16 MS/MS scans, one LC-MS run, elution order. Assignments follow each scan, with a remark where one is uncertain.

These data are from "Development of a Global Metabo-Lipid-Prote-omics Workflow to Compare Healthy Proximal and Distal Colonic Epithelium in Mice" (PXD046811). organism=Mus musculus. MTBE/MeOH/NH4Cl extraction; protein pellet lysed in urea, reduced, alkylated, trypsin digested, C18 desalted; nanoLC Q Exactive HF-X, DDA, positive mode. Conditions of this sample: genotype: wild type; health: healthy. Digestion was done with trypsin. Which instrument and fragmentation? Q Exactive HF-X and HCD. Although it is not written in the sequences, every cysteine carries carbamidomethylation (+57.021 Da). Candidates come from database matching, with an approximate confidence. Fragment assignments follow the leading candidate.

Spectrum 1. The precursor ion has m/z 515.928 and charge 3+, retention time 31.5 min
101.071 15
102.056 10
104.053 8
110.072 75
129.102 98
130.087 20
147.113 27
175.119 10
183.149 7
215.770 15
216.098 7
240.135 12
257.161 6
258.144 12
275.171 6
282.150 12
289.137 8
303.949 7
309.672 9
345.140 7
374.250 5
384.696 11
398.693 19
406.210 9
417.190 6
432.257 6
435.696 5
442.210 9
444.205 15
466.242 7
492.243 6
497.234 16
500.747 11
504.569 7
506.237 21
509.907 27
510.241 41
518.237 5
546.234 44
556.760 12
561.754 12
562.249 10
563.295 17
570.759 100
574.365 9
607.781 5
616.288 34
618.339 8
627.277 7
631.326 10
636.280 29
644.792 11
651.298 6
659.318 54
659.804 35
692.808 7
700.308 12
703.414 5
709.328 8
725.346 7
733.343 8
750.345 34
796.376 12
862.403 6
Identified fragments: [(175.119, "y1 +R"), (432.257, "y3 +KE"), (618.339, "y4 +W"), (309.672, "y4++"), (862.403, "y6 +ED"), (616.288, "y10++"), (659.804, "y11++ +S"), (709.328, "y12++ +V"), (607.781, "y10-NH3++"), (651.298, "y11-NH3++"), (796.376, "b8-NH3"), (398.693, "b8-NH3++"), (101.071, "immonium Q"), (102.056, "immonium E")]
First choice: KVSPGSQEDWKER
Reliability: strong, 90%
Modifications: none; Molecular formula: C66H104N20O23; Source protein: Synaptopodin-2 (Synpo2, E9Q1U2); Order not fixed by the main ion series: P4-Q7, E8-D9, K11-E12

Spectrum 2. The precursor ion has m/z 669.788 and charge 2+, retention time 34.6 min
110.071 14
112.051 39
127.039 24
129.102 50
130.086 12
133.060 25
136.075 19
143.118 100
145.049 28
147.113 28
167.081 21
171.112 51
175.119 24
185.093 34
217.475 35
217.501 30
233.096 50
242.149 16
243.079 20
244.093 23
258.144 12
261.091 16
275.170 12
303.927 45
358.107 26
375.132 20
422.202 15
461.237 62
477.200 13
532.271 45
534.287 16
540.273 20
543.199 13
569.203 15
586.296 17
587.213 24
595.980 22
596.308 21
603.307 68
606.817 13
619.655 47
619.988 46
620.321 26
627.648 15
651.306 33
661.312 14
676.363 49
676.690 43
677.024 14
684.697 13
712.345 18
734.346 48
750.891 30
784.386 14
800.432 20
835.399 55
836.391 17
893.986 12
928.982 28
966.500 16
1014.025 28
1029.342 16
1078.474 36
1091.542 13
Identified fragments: [(175.119, "y1 +R"), (620.321, "y5"), (835.399, "y7 +QS"), (1078.474, "y10 +GGE"), (261.091, "b2 +EM"), (375.132, "b4 +GG"), (243.079, "b2-H2O"), (233.096, "a2")]
First choice: EMGGEQSVQMSR
Reliability: strong, 90%
Modifications: none; Molecular formula: C51H87N17O21S2; Source protein: Microtubule-actin cross-linking factor 1, isoforms 1/2/3/4 (Macf1, Q9QXZ0); Order not fixed by the main ion series: E1-M2, Q6-S7, V8-S11

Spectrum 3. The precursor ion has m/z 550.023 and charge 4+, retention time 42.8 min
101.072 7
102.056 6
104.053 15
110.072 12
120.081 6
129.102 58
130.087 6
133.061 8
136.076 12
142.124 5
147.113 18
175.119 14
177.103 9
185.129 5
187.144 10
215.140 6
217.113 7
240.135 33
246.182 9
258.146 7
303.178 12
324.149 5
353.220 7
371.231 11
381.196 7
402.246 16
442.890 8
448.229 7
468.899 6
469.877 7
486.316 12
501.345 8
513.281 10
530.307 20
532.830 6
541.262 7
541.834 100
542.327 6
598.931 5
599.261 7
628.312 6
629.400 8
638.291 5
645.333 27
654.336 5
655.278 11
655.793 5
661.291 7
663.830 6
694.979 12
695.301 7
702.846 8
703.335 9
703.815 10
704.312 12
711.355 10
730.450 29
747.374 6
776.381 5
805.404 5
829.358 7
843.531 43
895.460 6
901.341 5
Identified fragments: [(175.119, "y1 +R"), (303.178, "y2 +Q"), (402.246, "y3 +V"), (530.307, "y4 +Q"), (645.333, "y5 +D"), (776.381, "y6 +M"), (654.336, "b11++"), (711.355, "b12++ +N"), (513.281, "y4-NH3"), (628.312, "y5-NH3"), (702.846, "b12-NH3++"), (101.072, "immonium Q"), (102.056, "immonium E"), (104.053, "immonium M"), (110.072, "immonium H")]
First choice: KAENHELKVEENMDQVQR
Reliability: strong, 90%
Modifications: none; Molecular formula: C90H149N29O33S; Source protein: Polypeptide N-acetylgalactosaminyltransferase 5 (Galnt5, Q8C102); Order not fixed by the main ion series: K1-E11
Looks chimeric with: EKLTQAAIVK/2 at m/z 550.84, with y1 147.113, y2 246.182, b2 258.146, b3 371.231, y5 501.345, y6 629.400, y7 730.450, y8 843.531

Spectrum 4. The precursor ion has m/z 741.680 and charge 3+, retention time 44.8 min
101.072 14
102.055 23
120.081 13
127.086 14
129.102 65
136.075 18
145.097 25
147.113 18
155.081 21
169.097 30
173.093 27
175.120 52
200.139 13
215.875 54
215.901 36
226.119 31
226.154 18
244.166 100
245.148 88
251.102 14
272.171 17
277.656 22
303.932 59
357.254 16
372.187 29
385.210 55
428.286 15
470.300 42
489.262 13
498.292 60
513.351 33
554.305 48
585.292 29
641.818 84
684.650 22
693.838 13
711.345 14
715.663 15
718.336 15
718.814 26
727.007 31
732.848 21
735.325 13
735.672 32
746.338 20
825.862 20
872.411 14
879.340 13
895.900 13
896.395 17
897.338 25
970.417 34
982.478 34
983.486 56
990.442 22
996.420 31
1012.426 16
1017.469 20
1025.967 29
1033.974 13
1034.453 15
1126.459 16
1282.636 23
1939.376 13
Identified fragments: [(175.120, "y1 +R"), (245.148, "y4++ +ASR"), (489.262, "y8++"), (746.338, "y12++"), (990.442, "y16++"), (1025.967, "y17++ +A"), (173.093, "b2 +AT"), (895.900, "y14-NH3++"), (1017.469, "y17-NH3++"), (155.081, "b2-H2O"), (226.119, "b3-H2O"), (145.097, "a2"), (735.672, "p-H2O+++"), (136.075, "immonium Y"), (896.395, "y14-NH3++ 13C")]
First choice: ATATACRPCPCPYIDASRR
Reliability: strong, 90%
Modifications: only the fixed ones; Molecular formula: C90H147N31O29S3; Source protein: Basement membrane-specific heparan sulfate proteoglycan core protein (Hspg2, Q05793); Order not fixed by the main ion series: A1-T2, T4-R7, P8-C11, P12-D15, A16-R18

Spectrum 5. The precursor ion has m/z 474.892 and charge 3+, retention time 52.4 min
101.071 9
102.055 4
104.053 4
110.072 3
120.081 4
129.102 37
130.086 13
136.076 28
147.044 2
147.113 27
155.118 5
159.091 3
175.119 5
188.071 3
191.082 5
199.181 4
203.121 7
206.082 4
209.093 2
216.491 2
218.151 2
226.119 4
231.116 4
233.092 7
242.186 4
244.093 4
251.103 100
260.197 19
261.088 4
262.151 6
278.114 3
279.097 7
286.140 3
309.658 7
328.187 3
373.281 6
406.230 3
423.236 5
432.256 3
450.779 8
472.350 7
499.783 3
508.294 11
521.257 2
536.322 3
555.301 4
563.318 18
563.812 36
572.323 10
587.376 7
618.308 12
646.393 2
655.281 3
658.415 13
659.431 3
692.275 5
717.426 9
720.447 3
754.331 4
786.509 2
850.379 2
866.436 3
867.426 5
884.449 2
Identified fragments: [(147.113, "y1 +K"), (406.230, "y4 +TTG"), (521.257, "y5 +D"), (618.308, "y6 +P"), (309.658, "y6++"), (692.275, "b6"), (129.102, "y1-H2O"), (130.086, "y1-NH3"), (102.055, "immonium E"), (104.053, "immonium M")]
First choice: GDKMEMLPDTTGK
Reliability: strong, 90%
Modifications: none; Molecular formula: C58H99N15O22S2; Source protein: Synaptopodin-2 (Synpo2, Q91YE8); Order not fixed by the main ion series: G1-M6, T10-G12
Looks chimeric with: DYQDNKADVILK/3 at m/z 474.58, with y2 260.197, b2 279.097, y3 373.281, y4 472.350, y5 587.376, y6 658.415, y7 786.509

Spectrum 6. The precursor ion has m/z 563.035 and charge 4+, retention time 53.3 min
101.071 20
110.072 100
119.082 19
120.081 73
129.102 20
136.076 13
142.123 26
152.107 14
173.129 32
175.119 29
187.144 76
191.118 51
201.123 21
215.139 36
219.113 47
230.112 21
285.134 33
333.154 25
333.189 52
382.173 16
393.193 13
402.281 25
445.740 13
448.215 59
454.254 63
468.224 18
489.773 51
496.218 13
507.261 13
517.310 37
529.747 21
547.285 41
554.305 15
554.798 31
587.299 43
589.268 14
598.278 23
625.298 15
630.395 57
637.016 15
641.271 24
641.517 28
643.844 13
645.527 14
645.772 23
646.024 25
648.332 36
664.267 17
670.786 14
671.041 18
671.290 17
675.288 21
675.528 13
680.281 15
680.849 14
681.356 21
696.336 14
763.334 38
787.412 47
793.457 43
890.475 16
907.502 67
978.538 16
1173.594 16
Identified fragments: [(787.412, "y6"), (1173.594, "y10"), (587.299, "y10++"), (643.844, "y11++ +I"), (763.334, "b7"), (382.173, "b7++"), (129.102, "y1-H2O"), (101.071, "immonium Q"), (110.072, "immonium H"), (136.076, "immonium Y")]
First choice: VPGHEDQVTISGLEPDHKYK
Reliability: weak, 60%
Looks chimeric with: FANYIDKVR/2 at m/z 563.31, with y1 175.119, b2 219.113, b3 333.154, y3 402.281, b4 496.218, y4 517.310, y5 630.395, y6 793.457, y7 907.502, y8 978.538

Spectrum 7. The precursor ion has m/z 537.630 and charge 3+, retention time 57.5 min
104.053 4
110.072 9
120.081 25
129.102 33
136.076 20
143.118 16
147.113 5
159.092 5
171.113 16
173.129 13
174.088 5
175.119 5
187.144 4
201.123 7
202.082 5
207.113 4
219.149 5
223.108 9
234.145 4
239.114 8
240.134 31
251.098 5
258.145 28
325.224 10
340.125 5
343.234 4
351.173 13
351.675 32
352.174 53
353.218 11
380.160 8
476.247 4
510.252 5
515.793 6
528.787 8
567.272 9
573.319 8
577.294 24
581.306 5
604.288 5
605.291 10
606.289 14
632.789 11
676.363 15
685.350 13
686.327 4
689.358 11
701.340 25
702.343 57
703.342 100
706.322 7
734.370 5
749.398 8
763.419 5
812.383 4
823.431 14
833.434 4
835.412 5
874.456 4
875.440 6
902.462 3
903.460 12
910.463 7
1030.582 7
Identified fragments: [(147.113, "y1 +K"), (234.145, "y2 +S"), (763.419, "y7"), (1030.582, "y10 +PGI"), (515.793, "y10++"), (685.350, "y13++ +SDH"), (749.398, "y14++ +K"), (581.306, "b5"), (129.102, "y1-H2O"), (110.072, "immonium H")]
First choice: IKSDHPGISITDLSK
Reliability: strong, 90%
Modifications: none; Molecular formula: C70H119N19O24; Source protein: FACT complex subunit SSRP1 (Ssrp1, Q08943); Order not fixed by the main ion series: S3-H5, P6-I8, S9-L13

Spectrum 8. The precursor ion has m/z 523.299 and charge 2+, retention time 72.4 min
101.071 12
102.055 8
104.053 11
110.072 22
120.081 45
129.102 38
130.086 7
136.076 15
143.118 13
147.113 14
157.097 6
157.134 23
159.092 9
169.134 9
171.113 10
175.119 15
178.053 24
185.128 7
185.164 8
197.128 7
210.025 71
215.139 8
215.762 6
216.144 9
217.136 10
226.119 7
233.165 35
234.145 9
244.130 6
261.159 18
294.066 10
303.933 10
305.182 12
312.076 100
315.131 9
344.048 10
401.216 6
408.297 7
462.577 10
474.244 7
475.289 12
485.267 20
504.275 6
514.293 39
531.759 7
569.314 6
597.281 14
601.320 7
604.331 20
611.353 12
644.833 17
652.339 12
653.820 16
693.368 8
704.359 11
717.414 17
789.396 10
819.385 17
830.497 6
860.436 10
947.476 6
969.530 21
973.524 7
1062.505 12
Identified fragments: [(147.113, "y1 +K"), (234.145, "y2 +S"), (305.182, "y3 +A"), (475.289, "y5 +AV"), (604.331, "y6 +E"), (717.414, "y7 +L"), (830.497, "y8 +L"), (129.102, "y1-H2O"), (130.086, "y1-NH3"), (101.071, "a1"), (514.293, "p-H2O++"), (102.055, "immonium E")]
First choice: QSLLEAVASK
Reliability: strong, 90%
Modifications: none; Molecular formula: C45H80N12O16; Source protein: Trafficking protein particle complex subunit 12 (Trappc12, Q8K2L8); Order not fixed by the main ion series: Q1-S2, A6-V7

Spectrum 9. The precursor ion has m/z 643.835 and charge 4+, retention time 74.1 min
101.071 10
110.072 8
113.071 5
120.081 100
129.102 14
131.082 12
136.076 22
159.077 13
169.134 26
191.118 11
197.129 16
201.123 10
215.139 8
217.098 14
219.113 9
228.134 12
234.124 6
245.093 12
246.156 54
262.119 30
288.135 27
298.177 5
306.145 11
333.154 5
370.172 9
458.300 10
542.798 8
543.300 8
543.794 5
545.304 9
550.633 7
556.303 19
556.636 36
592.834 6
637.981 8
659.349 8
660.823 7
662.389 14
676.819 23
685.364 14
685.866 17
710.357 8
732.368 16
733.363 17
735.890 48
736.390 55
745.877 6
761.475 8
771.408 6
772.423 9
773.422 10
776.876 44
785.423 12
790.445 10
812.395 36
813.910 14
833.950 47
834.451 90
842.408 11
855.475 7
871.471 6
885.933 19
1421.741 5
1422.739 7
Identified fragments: [(659.349, "y5"), (542.798, "y9++"), (855.475, "y14++"), (215.139, "b2 +TL"), (773.422, "y13-NH3++"), (197.129, "b2-H2O"), (735.890, "b13-H2O++"), (101.071, "immonium Q"), (110.072, "immonium H"), (120.081, "immonium F"), (136.076, "immonium Y"), (543.300, "y9++ 13C"), (736.390, "b13-H2O++ 13C")]
First choice: TLSYLMPGFIHLDSQPLAREQR
Reliability: weak, 60%

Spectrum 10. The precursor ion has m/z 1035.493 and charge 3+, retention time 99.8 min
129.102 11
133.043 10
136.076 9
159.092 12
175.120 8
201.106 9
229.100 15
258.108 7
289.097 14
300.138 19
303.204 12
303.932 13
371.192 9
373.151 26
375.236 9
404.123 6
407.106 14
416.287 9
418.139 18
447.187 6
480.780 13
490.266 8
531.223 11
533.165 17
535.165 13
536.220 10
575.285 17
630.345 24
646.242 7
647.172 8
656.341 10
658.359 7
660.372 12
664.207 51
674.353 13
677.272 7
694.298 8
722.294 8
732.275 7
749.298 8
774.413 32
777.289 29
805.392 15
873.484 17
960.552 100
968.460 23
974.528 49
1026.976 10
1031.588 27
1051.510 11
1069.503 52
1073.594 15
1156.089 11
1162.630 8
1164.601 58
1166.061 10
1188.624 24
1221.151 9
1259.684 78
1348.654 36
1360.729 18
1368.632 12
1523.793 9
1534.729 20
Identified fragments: [(303.204, "y3 +GVK"), (416.287, "y4 +I"), (960.552, "y9"), (480.780, "y9++"), (1031.588, "y10 +A"), (1162.630, "y11 +M"), (1259.684, "y12 +P"), (630.345, "y12++"), (1360.729, "y13 +T"), (1523.793, "y14 +Y"), (1164.601, "y21++"), (407.106, "b3 +MDC"), (535.165, "b4 +Q"), (664.207, "b5 +E"), (777.289, "b6 +I"), (129.102, "y1-H2O"), (1156.089, "y21-NH3++"), (749.298, "a6"), (201.106, "internal PM-CO"), (229.100, "internal PM"), (258.108, "internal QE"), (289.097, "internal CQ"), (300.138, "internal PMA"), (371.192, "internal QEI"), (404.123, "internal DCQ"), (418.139, "internal CQE"), (447.187, "internal PEGY"), (531.223, "internal CQEI"), (533.165, "internal DCQE"), (575.285, "internal PEGYK"), (658.359, "internal PGNYLI"), (674.353, "internal PEGYKV"), (133.043, "immonium C(cam)"), (136.076, "immonium Y")]
First choice: MDCQEIPEGYKVMYTPMAPGNYLIGVK
Reliability: strong, 90%
Modifications: only the fixed ones; Molecular formula: C138H214N32O41S4; Source protein: Filamin-B (Flnb, Q80X90); Order not fixed by the main ion series: M1-C3, P7-M13, P19-L23, G25-K27

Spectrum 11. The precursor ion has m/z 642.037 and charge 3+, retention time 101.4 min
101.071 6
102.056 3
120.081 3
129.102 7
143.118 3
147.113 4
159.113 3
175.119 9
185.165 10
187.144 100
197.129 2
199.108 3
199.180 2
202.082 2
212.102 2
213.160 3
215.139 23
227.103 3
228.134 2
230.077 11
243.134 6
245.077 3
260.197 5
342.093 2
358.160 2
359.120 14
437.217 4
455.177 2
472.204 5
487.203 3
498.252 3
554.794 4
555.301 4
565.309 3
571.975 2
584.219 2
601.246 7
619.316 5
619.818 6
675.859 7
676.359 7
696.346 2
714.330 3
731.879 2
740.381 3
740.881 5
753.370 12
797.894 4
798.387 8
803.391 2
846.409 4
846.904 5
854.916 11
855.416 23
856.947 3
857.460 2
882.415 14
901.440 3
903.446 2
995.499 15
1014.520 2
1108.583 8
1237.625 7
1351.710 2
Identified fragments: [(147.113, "y1 +K"), (901.440, "b8"), (1014.520, "b9 +I"), (129.102, "y1-H2O"), (555.301, "b10-H2O++")]
First choice: NRDVLSTDILILIHSSK
Reliability: weak, 60%

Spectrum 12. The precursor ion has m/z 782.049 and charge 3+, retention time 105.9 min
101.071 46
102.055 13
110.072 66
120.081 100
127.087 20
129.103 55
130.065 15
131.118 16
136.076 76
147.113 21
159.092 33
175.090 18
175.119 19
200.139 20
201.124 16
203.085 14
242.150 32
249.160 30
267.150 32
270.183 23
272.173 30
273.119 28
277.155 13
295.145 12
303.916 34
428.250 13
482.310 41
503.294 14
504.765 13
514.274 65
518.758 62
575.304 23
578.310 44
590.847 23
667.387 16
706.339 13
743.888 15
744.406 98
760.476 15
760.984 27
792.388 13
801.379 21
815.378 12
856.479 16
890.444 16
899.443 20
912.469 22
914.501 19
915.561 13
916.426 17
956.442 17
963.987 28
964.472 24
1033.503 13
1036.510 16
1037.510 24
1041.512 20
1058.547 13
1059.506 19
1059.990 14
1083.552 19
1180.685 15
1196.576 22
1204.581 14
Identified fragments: [(175.119, "y1 +R"), (272.173, "y2 +P"), (482.310, "y4 +PL"), (667.387, "y6 +GQ"), (912.469, "y8 +MN"), (1041.512, "y9 +E"), (1204.581, "y10 +Y"), (203.085, "b2 +AM"), (956.442, "b9"), (175.090, "a2"), (101.071, "immonium Q"), (102.055, "immonium E"), (136.076, "immonium Y")]
First choice: AMDPEAEVLLAYEMNGQPLPR
Reliability: strong, 90%
Modifications: none; Molecular formula: C102H162N26O33S2; Source protein: Sulfite oxidase, mitochondrial (Suox, Q8R086); Order not fixed by the main ion series: A1-M2, D3-L9, L10-A11, M14-N15, G16-Q17, P18-L19

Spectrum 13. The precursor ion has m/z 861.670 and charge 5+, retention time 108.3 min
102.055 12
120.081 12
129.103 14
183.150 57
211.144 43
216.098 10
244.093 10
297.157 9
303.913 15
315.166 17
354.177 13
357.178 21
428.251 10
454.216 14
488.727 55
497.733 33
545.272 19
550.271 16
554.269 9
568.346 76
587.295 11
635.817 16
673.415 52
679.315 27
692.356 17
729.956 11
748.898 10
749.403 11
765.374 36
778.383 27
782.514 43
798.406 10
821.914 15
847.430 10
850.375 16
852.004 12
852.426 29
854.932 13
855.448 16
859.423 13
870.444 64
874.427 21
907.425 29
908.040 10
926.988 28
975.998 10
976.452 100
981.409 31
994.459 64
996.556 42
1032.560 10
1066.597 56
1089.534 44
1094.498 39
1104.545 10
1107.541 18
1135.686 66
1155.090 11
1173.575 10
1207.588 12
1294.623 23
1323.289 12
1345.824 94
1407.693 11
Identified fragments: [(782.514, "y7"), (1135.686, "y11"), (568.346, "y11++"), (1345.824, "y13 +PL"), (673.415, "y13++"), (729.956, "y14++ +I"), (908.040, "y17++ +IQD"), (996.556, "y28+++"), (1066.597, "y30+++ +PL"), (550.271, "b5"), (679.315, "b6 +E"), (778.383, "b7 +V"), (907.425, "b8 +E"), (454.216, "b8++"), (994.459, "b9 +S"), (497.733, "b9++"), (1107.541, "b10 +I"), (554.269, "b10++"), (129.103, "y1-H2O"), (976.452, "b9-H2O"), (488.727, "b9-H2O++"), (1089.534, "b10-H2O"), (545.272, "b10-H2O++"), (183.150, "internal IP-CO"), (211.144, "internal IP"), (216.098, "internal QD-CO"), (244.093, "internal QD"), (297.157, "internal AQP"), (315.166, "internal SNI"), (354.177, "internal PGAQ"), (357.178, "internal IQD"), (428.251, "internal SNIL"), (102.055, "immonium E")]
First choice: NAQHVEVESIPLPDMPHAPSNILIQDIPLPGAQPPSILKK
Reliability: strong, 90%
Modifications: none; Molecular formula: C194H315N51O57S; Source protein: WW domain-binding protein 11 (Wbp11, Q923D5); Order not fixed by the main ion series: N1-V5, P11-L12, P13-L23, I24-D26, P28-L29, P30-Q33, P34-K40

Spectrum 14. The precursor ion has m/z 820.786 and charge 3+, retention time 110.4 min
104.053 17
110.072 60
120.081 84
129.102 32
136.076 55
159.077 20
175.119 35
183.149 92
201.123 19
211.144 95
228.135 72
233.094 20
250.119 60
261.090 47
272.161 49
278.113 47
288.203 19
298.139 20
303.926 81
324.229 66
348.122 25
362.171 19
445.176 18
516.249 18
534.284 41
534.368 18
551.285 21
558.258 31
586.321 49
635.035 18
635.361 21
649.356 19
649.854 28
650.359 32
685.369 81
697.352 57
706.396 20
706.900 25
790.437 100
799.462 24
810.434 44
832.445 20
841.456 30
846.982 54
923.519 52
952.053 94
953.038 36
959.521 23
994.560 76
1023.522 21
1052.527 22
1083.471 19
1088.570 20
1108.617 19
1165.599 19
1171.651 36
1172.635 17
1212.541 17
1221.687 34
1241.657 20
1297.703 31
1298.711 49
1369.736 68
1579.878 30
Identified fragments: [(175.119, "y1 +R"), (288.203, "y2 +I"), (1171.651, "y10"), (586.321, "y10++"), (1369.736, "y12 +PT"), (685.369, "y12++"), (1579.878, "y14 +PL"), (790.437, "y14++"), (846.982, "y15++ +L"), (952.053, "y17++ +PI"), (261.090, "b2 +ME"), (348.122, "b3 +S"), (445.176, "b4 +P"), (558.258, "b5 +I"), (233.094, "a2"), (324.229, "internal IPI"), (534.368, "internal PIPIL"), (104.053, "immonium M")]
First choice: MESPIPILPLPTPDAETEKLIR
Reliability: strong, 90%
Modifications: none; Molecular formula: C111H186N26O34S; Order not fixed by the main ion series: M1-E2, P6-I7, P9-L10, P11-T12, P13-L20

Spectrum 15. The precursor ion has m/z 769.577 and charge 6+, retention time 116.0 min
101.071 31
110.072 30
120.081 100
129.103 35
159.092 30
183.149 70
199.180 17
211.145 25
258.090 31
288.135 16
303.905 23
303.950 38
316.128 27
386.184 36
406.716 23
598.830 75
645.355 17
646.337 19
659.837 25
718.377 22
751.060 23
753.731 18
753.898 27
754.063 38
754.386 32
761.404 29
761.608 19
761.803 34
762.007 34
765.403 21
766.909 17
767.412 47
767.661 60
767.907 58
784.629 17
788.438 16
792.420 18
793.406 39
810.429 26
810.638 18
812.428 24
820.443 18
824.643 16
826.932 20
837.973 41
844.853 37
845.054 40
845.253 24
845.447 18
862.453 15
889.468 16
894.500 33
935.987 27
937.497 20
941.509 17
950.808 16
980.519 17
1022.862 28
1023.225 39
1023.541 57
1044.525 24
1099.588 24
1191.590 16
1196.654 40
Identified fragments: [(889.468, "y7"), (1099.588, "y9 +PL"), (1196.654, "y10 +P"), (598.830, "y10++"), (894.500, "y23+++"), (1022.862, "y26+++ +PCK"), (810.429, "b7"), (129.103, "y1-H2O"), (645.355, "b6-H2O"), (646.337, "b6-NH3"), (792.420, "b7-H2O"), (793.406, "b7-NH3"), (1044.525, "b10-NH3"), (1191.590, "b11-NH3"), (659.837, "b12-H2O++"), (765.403, "b14-NH3++"), (101.071, "a1"), (386.184, "internal PCK"), (110.072, "immonium H"), (120.081, "immonium F")]
First choice: QANLVHFPPGFQPIPCKPLFFDLALNHVAFPPLEDKLEQK
Reliability: weak, 60%

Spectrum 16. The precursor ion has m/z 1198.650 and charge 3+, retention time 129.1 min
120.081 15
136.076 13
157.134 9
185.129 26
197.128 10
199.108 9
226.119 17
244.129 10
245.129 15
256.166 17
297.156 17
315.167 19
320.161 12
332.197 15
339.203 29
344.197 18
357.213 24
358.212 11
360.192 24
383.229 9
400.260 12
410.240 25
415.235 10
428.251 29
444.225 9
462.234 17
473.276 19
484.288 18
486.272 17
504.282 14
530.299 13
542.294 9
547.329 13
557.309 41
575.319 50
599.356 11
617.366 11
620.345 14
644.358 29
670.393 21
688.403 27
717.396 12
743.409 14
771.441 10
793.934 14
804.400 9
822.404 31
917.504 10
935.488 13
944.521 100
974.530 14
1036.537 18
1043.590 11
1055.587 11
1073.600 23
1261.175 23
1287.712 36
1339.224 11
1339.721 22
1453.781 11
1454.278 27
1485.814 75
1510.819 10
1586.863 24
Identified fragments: [(484.288, "y4"), (944.521, "y8"), (1043.590, "y9 +V"), (1287.712, "y11 +PF"), (644.358, "y11++"), (1485.814, "y13 +PT"), (743.409, "y13++"), (1586.863, "y14 +T"), (793.934, "y14++"), (1261.175, "y22++"), (1339.224, "y24++ +GV"), (1453.781, "y26++ +TQ"), (185.129, "b2 +LA"), (256.166, "b3 +A"), (357.213, "b4 +T"), (428.251, "b5 +A"), (575.319, "b6 +F"), (688.403, "b7 +I"), (917.504, "b9 +TQ"), (974.530, "b10 +G"), (1073.600, "b11 +V"), (415.235, "y7-H2O++"), (339.203, "b4-H2O"), (410.240, "b5-H2O"), (557.309, "b6-H2O"), (670.393, "b7-H2O"), (771.441, "b8-H2O"), (1055.587, "b11-H2O"), (157.134, "a2"), (197.128, "internal VP"), (199.108, "internal TP"), (226.119, "internal AAT-H2O"), (244.129, "internal AAT"), (245.129, "internal PF"), (315.167, "internal AATA"), (320.161, "internal TAF"), (332.197, "internal AFI"), (344.197, "internal PFV"), (360.192, "internal PVY"), (473.276, "internal PVYL"), (542.294, "internal PTPFV"), (620.345, "internal PVYLF"), (120.081, "immonium F"), (136.076, "immonium Y"), (1339.721, "y24++ 13C"), (1454.278, "y26++ 13C")]
First choice: LAATAFITQGVPVYLFSDITPTPFVPYTVSHLK
Reliability: strong, 90%
Modifications: none; Molecular formula: C173H261N37O46; Source protein: Phosphopentomutase (Pgm2, Q7TSV4); Order not fixed by the main ion series: L1-A2, T8-Q9, P12-I19, P21-T22, P23-F24, P26-V29, S30-K33